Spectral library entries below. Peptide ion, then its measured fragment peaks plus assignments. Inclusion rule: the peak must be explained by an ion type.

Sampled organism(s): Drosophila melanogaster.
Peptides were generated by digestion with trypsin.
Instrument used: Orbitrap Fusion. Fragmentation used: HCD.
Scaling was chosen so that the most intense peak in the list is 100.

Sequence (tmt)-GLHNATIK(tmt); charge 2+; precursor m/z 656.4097
[230.170]=100 = tag ion
[251.150]=5 = internal-LH
[252.109]=10 = internal-HN
[259.196]=10 = a1
[287.191]=59 = b1
[326.192]=4 = b4^2
[361.710]=4 = b5^2
[372.280]=62 = a2
[376.275]=88 = y1
[400.275]=76 = b2
[403.229]=6 = b6-H2O^2
[456.776]=12 = y6^2
[489.359]=39 = y2
[509.339]=37 = a3
[537.334]=60 = b3
[590.407]=52 = y3
[623.382]=13 = a4
[647.406]=19 = parent-H2O^2
[647.899]=29 = parent-NH3^2
[651.378]=64 = b4
[661.444]=58 = y4
[694.419]=15 = a5
[722.414]=42 = b5
[758.461]=9 = y5-NH3
[775.487]=78 = y5
[795.467]=9 = a6
[805.452]=17 = b6-H2O
[823.462]=41 = b6
[908.552]=10 = a7
[912.546]=45 = y6
[918.536]=10 = b7-H2O
[936.546]=25 = b7
[1025.630]=6 = y7
Probability correct: 0.99

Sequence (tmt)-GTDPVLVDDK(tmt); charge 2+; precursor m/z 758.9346
[169.133]=2 = internal-PV-CO
[197.128]=3 = internal-PV
[230.170]=34 = tag ion
[259.196]=2 = a1
[287.191]=6 = b1
[310.212]=3 = internal-PVL
[360.244]=4 = a2
[376.275]=37 = y1
[388.239]=7 = b2
[485.255]=3 = b3-H2O
[491.302]=24 = y2
[503.265]=100 = b3
[524.307]=1 = internal-PVLVD
[600.318]=3 = b4
[606.329]=12 = y3
[671.392]=7 = a5
[699.386]=11 = b5
[705.397]=10 = y4
[749.929]=1 = parent-H2O^2
[784.476]=3 = a6
[812.471]=10 = b6
[818.481]=10 = y5
[911.539]=5 = b7
[917.550]=2 = y6
[996.591]=1 = y7-H2O
[1014.602]=29 = y7
[1026.565]=6 = b8
[1129.630]=1 = y8
[1130.632]=1 = y8 iso1
[1141.592]=5 = b9
[1142.595]=5 = b9 iso1
Probability correct: 0.99

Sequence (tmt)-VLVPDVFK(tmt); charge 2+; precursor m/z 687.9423
[120.081]=4 = imm. F
[213.087]=6 = internal-PD
[230.170]=89 = tag ion
[301.243]=31 = a1
[312.155]=6 = internal-VPD
[329.238]=64 = b1
[376.275]=38 = y1
[414.327]=10 = a2
[417.749]=2 = y5^2
[442.322]=100 = b2
[459.223]=2 = internal-PDVF
[513.395]=15 = a3
[523.343]=22 = y2
[541.390]=67 = b3
[622.412]=39 = y3
[720.413]=1 = y4-NH3
[737.438]=6 = y4
[753.470]=15 = b5
[816.481]=2 = y5-H2O
[834.491]=97 = y5
[852.538]=4 = b6
[933.560]=13 = y6
[999.607]=2 = b7
[1046.643]=12 = y7
[1047.647]=15 = y7 iso1
Probability correct: 0.99